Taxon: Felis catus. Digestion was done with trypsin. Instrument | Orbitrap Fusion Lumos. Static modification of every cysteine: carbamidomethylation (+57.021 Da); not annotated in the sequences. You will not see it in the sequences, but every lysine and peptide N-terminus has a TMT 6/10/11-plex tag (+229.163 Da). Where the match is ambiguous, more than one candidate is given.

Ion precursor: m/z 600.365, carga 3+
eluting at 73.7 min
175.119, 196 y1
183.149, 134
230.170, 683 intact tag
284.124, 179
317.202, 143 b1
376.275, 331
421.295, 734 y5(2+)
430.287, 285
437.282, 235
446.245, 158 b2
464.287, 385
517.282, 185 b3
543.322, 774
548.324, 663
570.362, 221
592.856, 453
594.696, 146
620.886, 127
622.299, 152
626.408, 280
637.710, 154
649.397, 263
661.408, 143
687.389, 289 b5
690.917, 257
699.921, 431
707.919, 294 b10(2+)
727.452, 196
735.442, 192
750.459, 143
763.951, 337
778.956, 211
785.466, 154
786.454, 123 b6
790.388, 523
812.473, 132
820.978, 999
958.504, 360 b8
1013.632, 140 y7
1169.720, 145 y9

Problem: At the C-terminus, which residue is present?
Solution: R, arginine.

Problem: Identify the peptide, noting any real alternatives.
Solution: SEALGVGDVKLPR (firm)